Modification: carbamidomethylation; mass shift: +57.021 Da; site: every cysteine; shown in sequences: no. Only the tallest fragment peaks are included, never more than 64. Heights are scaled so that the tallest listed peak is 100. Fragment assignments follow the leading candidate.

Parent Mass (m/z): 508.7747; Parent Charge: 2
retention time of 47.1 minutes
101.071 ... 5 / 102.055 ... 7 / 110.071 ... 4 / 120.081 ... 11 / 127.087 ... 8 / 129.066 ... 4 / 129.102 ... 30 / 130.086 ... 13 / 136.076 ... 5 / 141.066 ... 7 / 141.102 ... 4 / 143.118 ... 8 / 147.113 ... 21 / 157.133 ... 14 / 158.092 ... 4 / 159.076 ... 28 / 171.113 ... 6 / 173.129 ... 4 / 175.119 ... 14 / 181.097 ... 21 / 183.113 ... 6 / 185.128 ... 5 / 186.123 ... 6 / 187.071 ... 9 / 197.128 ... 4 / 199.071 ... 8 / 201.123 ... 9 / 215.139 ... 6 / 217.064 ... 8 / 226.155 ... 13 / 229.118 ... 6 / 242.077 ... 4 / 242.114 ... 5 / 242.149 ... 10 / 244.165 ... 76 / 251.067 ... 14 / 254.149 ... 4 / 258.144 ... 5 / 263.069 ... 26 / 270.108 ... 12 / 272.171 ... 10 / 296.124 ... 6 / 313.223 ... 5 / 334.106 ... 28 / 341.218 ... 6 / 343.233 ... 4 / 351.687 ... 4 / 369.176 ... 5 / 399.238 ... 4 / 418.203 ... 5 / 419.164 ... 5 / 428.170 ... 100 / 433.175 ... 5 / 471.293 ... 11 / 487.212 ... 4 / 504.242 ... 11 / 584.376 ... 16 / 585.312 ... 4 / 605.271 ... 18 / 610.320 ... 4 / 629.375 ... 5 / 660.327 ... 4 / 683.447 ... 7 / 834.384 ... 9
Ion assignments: y(1) = 147.113, y(2) = 244.165, y(3) = 343.233, y(5) = 471.293, y(6) = 584.376, y(7) = 683.447, b(2) = 263.069, b(3) = 334.106, b(4) = 433.175, y(1)-H2O = 129.102, y(1)-NH3 = 130.086, y(2)-H2O = 226.155, b(2)-CH4SO = 199.071, b(3)-CH4SO = 270.108, b(4)-CH4SO = 369.176, b(7)-CH4SO = 610.320, IGA internal = 242.149, AVIG internal = 341.218
Peptide matches: {"M(ox)DAVIGAVPK": "confident"}
Calculated mass: 1015.5372 Da
Matched intensity: 40%
Cleavages seen: 7 of 9
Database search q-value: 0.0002
From protein: Thioredoxin domain-containing protein (D9Q98_004312, A0A9D4TS18)
Taxon: Chlorella vulgaris
Neutral mass: 1015.535 Da

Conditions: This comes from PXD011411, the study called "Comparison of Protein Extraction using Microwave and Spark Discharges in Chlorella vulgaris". Organism: Chlorella vulgaris. Sample details: material: whole cells; treatment: spark discharge; extract: pellet; time: directly processed. The protease here was trypsin. Instrument: Q Exactive, HCD.